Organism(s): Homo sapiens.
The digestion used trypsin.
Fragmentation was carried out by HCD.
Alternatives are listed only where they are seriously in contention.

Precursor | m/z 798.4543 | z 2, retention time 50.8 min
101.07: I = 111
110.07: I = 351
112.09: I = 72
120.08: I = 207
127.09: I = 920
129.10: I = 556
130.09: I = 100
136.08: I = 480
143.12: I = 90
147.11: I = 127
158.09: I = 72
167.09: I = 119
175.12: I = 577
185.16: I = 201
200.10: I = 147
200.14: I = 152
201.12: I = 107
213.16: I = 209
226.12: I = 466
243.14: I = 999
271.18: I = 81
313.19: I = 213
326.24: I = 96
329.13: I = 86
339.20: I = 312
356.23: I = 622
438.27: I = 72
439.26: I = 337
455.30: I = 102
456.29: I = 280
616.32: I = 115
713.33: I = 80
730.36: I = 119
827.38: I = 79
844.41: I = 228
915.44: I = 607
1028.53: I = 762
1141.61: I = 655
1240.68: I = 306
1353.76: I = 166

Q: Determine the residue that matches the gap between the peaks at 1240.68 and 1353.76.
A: The spacing comes out at 113.08. That corresponds to leucine or isoleucine (L/I), residue mass 113.08.

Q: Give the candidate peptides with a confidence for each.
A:
1) [Carbamyl]-AKLVILANNC[Carbamidomethyl]PALR	0.99

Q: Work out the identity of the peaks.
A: 243.14 b2 | 1028.53 y9 | 1141.61 y10 | 356.23 b3 | 915.44 y8 | 175.12 y1 | 226.12 b2-NH3 | 439.26 y4-NH3 | 339.20 b3-NH3 | 1240.68 y11 | 456.29 y4 | 844.41 y7 | 213.16 internal-LV | 185.16 internal-LV-CO | 1353.76 y12 | 730.36 y6 | 616.32 y5 | 455.30 b4 | 326.24 internal-LVI | 329.13 internal-C[Carbamidomethyl]PA | 271.18 y2-NH3 | 713.33 y6-NH3 | 827.38 y7-NH3 | 158.09 y1-NH3 | 112.09 R-NH3 immonium | 438.27 b4-NH3